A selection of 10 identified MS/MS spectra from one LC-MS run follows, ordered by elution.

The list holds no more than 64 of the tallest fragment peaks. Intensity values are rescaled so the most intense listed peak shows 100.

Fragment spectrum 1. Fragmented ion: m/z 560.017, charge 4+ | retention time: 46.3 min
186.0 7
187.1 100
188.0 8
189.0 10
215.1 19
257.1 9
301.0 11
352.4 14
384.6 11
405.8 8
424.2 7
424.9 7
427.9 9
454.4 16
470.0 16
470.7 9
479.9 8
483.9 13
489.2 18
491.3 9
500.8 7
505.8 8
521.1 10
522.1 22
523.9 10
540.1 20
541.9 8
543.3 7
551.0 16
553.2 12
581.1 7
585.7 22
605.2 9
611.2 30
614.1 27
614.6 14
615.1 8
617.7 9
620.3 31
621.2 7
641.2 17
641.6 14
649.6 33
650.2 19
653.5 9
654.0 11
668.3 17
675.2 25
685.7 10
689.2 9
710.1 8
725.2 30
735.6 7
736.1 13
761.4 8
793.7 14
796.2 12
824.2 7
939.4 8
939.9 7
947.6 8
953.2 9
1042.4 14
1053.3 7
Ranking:
1) TIKGYGM[Oxidation]GDAGQAM[Oxidation]NVAHQQK (prob. 99%)
Interpreted peaks: a2 187.1 | b2 215.1 | y2-H2O 257.1 | b10^2 505.8 | y4 or y15^3 540.1 | y10^2 585.7 | y5 611.2 | y11^2 614.1 | b6 620.3 | b6 M+1 621.2 | y12^2 649.6 | y19^3 675.2 | b9 939.4 | y9 1042.4

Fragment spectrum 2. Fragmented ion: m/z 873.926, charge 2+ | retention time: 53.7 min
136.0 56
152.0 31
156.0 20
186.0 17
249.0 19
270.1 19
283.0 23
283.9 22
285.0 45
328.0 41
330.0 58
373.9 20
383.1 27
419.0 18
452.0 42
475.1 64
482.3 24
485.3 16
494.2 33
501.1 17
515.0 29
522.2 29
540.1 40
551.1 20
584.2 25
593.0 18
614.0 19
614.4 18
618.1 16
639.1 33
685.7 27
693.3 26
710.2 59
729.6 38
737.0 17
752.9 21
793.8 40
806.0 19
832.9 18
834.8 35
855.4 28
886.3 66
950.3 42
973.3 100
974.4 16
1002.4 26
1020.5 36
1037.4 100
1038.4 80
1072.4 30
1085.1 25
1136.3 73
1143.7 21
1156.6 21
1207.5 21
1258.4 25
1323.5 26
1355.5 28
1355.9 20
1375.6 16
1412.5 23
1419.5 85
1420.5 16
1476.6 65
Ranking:
1) AAQGPDAVSTM[Oxidation]QVTQAR (prob. 99%)
Interpreted peaks: b4 328.0 | y3 373.9 | y4 475.1 | b6-H2O 522.2 | b6 540.1 | b7-H2O 593.0 | b8-NH3 693.3 | b8 710.2 | y8 950.3 | y9 1037.4 | y9 M+1 1038.4 | y10 1136.3 | y11 1207.5 | b14-H2O 1355.5 | y13 1419.5 | y13 M+1 1420.5 | y14 1476.6

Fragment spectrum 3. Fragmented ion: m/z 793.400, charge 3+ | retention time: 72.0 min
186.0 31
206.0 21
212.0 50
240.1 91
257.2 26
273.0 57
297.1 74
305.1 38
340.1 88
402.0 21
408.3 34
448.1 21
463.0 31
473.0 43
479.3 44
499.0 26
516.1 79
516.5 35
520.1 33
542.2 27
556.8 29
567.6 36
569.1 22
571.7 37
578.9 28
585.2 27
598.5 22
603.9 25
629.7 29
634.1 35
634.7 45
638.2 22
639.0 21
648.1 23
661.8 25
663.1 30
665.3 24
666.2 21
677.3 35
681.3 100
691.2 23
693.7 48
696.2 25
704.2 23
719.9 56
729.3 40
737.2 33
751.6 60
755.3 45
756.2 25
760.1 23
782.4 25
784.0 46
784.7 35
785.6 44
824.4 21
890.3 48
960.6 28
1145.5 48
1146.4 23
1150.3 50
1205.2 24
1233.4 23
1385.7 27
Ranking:
1) GGAAQPAQPAQPAPAAPAAPAAPGGQAS (prob. 90%)
Interpreted peaks: b3 186.0 | b4 257.2 | y3 305.1 | y6 516.1 | b8 681.3 | y9 755.3 | y9 M+1 756.2 | b13 1145.5 | b13 M+1 1146.4

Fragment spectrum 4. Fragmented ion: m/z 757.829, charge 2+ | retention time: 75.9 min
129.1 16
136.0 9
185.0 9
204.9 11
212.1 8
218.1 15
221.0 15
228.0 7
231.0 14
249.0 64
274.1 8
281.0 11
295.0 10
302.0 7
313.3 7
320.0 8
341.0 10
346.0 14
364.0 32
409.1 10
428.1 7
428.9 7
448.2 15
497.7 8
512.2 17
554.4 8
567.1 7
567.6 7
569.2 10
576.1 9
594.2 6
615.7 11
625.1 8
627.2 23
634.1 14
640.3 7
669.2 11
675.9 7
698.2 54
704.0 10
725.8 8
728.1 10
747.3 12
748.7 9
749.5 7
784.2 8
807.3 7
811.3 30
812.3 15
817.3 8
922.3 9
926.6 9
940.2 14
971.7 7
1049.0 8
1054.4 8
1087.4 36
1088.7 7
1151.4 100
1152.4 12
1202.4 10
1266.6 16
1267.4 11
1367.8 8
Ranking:
1) M[Oxidation]TDPNEIADFM[Oxidation]AK (prob. 99%)
Interpreted peaks: y1-H2O 129.1 | y2 218.1 | a2 221.0 | b2-H2O 231.0 | b2 249.0 | b3-H2O 346.0 | b3 364.0 | y4 512.2 | y10^2 576.1 | y5 627.2 | y11^2 634.1 | y6 698.2 | b6 704.0 | p-H2O^2 748.7 | y7 811.3 | y7 M+1 812.3 | b7 817.3 | y8-H2O 922.3 | y8 940.2 | y9 1054.4 | y10 1151.4 | y10 M+1 1152.4 | y11 1266.6 | y11 M+1 1267.4

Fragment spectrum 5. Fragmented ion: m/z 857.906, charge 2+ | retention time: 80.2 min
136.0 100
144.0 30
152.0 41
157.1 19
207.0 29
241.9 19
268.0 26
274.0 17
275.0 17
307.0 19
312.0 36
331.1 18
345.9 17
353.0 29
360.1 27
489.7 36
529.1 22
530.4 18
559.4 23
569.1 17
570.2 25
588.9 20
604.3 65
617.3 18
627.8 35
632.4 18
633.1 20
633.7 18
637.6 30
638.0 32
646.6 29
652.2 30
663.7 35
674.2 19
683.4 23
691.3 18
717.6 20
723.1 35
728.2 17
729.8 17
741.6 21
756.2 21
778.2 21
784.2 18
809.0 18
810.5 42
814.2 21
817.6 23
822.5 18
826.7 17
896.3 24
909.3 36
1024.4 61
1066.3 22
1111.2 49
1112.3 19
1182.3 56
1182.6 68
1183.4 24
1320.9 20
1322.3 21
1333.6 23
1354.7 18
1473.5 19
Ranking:
1) GLAYQASDGDVNYSVR (prob. 99%)
Interpreted peaks: imm. Y 136.0 | y1-H2O 157.1 | b3 241.9 | y2 274.0 | b6 604.3 | y5 638.0 | b7-NH3 674.2 | b7 691.3 | y8 909.3 | y9 1024.4 | y10 1111.2 | y10 M+1 1112.3 | y11 1182.6 | b13 1354.7 | y13 1473.5

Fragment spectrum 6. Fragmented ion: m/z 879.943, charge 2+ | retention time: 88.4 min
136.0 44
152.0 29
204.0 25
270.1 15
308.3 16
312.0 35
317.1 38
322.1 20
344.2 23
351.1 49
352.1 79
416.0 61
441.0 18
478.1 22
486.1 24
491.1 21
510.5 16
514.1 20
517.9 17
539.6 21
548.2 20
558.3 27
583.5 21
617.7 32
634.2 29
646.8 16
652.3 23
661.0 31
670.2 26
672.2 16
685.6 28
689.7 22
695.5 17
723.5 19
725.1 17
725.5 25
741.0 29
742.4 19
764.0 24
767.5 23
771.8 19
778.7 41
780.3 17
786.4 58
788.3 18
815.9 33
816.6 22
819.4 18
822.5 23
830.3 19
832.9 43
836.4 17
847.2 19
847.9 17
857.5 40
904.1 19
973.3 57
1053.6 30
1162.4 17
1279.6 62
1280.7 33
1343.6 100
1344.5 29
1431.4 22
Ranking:
1) GGPGM[Oxidation]PEM[Oxidation]LAPTSAIIGK (prob. 90%)
Interpreted peaks: y2 204.0 | y3 317.1 | b5 416.0 | y13^2 or y7-NH3 672.2 | y8 786.4 | y9 857.5 | b10 973.3 | y13 1343.6 | y13 M+1 1344.5

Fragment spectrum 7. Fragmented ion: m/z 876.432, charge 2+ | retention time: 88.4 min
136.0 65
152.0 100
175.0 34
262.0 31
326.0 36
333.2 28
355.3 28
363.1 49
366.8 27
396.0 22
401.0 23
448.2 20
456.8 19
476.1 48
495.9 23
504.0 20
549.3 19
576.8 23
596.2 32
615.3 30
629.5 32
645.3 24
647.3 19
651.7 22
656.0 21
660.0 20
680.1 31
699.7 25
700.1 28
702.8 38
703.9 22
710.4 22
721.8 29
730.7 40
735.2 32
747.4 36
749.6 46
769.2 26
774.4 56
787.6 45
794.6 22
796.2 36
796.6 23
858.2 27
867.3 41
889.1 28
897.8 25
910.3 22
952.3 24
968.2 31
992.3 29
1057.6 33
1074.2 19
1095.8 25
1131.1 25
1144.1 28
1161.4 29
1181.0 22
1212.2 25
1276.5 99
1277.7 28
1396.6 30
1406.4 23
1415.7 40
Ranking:
1) GAAYIDSQTAEQIAASR (prob. 99%)
Interpreted peaks: imm. Y 136.0 | y1 175.0 | y2 262.0 | y3 333.2 | b4 363.1 | a5 448.2 | b5 476.1 | y6 645.3 | y7 774.4 | p-H2O^2 867.3 | y11 1161.4 | y12 1276.5 | y12 M+1 1277.7

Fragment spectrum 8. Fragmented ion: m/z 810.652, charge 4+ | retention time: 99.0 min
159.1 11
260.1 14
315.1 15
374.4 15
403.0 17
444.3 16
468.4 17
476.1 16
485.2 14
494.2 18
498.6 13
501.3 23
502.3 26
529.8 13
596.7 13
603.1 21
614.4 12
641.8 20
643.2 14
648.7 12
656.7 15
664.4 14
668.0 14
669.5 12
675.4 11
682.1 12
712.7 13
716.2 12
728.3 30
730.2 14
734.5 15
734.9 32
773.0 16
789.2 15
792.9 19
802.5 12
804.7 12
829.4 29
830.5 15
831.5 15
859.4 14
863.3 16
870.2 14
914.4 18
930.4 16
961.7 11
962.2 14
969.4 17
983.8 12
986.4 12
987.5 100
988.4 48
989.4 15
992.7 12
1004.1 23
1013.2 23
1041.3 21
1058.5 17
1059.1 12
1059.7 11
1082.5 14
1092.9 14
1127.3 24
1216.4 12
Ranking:
1) AKDSAEQQEAM[Oxidation]QKFQADTGTAGTTNLGALLK (prob. 99%)
Interpreted peaks: y2 260.1 | b3 315.1 | y4 444.3 | b9^2 or y10^2 494.2 | y5 501.3 | b10^2 or y11^2 529.8 | y6 614.4 | y7 728.3 | b7 730.2 | y8 829.4 | y8 M+1 830.5 | y9 930.4 | y10 987.5 | y10 M+1 988.4 | b10-NH3 or b19^2 1041.3 | y11 1058.5 | b20-H2O^2 or y21-H2O^2 1082.5 | y22^2 or b21^2 1127.3

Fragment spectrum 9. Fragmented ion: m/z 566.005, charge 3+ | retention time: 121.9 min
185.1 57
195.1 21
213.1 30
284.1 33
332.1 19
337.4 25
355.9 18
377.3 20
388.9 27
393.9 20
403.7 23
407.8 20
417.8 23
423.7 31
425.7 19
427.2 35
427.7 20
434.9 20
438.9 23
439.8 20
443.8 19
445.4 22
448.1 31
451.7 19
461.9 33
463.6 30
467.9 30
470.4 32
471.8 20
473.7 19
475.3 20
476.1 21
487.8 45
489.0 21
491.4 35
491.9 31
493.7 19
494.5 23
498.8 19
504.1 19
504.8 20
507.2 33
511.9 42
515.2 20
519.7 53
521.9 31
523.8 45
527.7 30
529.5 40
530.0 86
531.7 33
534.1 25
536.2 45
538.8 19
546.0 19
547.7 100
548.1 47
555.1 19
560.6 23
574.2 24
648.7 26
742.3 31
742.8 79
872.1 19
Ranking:
1) LVAVLEKAQAVLDQAK (prob. 90%)
Interpreted peaks: a2 185.1 | b2-H2O 195.1 | b2 213.1 | b3 284.1 | y6^2 337.4 | b7^2 377.3 | y12^3 438.9 | y10^2 536.2 | y5 574.2 | y14^2 742.8

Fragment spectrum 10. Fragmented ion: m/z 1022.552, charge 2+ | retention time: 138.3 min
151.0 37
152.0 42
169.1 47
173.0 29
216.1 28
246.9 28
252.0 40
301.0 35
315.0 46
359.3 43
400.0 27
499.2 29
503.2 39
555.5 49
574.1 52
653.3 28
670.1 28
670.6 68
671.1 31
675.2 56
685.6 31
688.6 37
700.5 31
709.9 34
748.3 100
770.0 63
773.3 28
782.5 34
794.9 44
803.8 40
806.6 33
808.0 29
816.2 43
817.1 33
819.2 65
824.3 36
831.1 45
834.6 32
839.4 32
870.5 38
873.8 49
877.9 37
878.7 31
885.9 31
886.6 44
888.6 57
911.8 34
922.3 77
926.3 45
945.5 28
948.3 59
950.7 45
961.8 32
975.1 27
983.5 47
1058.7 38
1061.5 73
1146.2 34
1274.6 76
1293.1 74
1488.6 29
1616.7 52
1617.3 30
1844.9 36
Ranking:
1) VTLNGADVNVLEAPYELVK (prob. 99%)
Interpreted peaks: a2 173.0 | y3 359.3 | a4 400.0 | b7-H2O 653.3 | b7 671.1 | y6 748.3 | y7 819.2 | y17^2 922.3 | y8 948.3 | b10 983.5 | y9 1061.5 | y11 1274.6 | y13 1488.6 | y15 1616.7

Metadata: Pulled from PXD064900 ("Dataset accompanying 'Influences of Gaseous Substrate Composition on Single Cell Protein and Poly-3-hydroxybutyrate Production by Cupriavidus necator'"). Origin (species): Cupriavidus necator H16. Proteins were digested with trypsin. The instrument used was Orbitrap Fusion Lumos. Fragment tolerance: 0.5 m/z.